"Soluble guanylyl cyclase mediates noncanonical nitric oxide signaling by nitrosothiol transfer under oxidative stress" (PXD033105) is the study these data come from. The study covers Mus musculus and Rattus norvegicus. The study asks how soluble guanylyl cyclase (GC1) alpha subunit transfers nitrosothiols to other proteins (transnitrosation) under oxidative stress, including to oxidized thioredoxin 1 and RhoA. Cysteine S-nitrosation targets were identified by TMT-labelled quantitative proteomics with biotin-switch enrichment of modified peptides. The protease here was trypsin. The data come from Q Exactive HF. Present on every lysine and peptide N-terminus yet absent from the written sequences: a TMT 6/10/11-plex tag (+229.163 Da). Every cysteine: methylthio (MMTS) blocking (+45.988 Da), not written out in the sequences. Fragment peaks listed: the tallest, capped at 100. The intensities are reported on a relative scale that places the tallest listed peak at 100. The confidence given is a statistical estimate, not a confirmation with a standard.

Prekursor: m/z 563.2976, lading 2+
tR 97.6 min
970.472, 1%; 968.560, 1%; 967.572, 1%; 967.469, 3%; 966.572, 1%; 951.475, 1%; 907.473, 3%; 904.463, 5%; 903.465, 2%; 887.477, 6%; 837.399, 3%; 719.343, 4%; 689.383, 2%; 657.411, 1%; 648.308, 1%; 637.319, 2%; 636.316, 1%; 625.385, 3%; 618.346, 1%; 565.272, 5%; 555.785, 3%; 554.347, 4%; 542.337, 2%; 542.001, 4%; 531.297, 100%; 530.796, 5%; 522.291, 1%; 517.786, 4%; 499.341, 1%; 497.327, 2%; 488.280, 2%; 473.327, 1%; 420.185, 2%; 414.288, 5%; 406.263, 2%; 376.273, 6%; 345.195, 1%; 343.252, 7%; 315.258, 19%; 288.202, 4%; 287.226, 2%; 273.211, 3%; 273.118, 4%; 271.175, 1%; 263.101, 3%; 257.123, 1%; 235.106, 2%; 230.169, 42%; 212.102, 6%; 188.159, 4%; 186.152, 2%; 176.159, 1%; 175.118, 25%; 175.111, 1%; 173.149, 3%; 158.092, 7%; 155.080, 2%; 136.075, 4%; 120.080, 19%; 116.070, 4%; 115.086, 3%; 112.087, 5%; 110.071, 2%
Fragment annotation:
175.118: y1
565.272: y5
343.252: b1
414.288: b2
618.346: b4
689.383: b5
951.475: b7
158.092: y1-NH3
273.118: y2-NH3
420.185: y3-NH3
648.308: y6-CH4SO
719.343: y7-CH4SO
497.327: b3-CH4SO
554.347: b4-CH4SO
625.385: b5-CH4SO
887.477: b7-CH4SO
315.258: a1
531.297: precursor-CH4SO^2
112.087: R-NH3 immonium
120.080: F immonium
230.169: tag ion
Hits:
* IAM[+15.9949]GAFDR | firm
Modifications: oxidation on M3
Molecular formula: C46[13C]4H81N12[15N]O14S
Calculated mass: 1124.5851 Da
Precursor error: -4.0 ppm
Explained intensity: 71%
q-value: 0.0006
Precursor neutral mass: 1124.581 Da
Residues whose order the peaks leave open: F6-D7